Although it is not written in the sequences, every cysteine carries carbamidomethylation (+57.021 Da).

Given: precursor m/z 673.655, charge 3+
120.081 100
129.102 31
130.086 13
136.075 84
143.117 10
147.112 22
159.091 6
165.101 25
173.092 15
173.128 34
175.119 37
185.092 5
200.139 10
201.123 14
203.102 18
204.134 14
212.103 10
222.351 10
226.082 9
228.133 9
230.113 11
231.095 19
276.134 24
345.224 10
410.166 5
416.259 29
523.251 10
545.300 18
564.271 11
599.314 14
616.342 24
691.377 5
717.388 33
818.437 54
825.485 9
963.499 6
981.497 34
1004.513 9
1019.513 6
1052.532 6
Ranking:
1) FQQTSFNNAYTTAEAGIR, probability 99%
Modifications: none
Elemental formula: C88H131N25O30
Calculated monoisotopic mass: 2017.9494 Da
Intensity explained: 65%
Cleavages seen: 10 of 17
Source protein: Serine-protein kinase ATM (Atm, Q62388)
Measured neutral mass: 2017.943 Da
Residues the ladder does not order: F1-Q2, Q3-N8, G16-I17
Fragment matches: 120.081 immonium F, 136.075 immonium Y, 173.092 internal-TA, 175.119 y1, 185.092 internal-TT-H2O, 203.102 internal-TT, 212.103 internal-QT-H2O, 230.113 internal-QT, 276.134 b2, 345.224 y3, 416.259 y4, 545.300 y5, 599.314 y6-NH3, 616.342 y6, 717.388 y7, 818.437 y8, 963.499 y9-H2O, 981.497 y9, 1052.532 y10

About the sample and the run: The material is from Mus musculus. The sample: material: male germ cells; fraction: fraction 3. Enzyme used for proteolysis: trypsin. The measurements used Q Exactive HF as the mass spectrometer and HCD for fragmentation.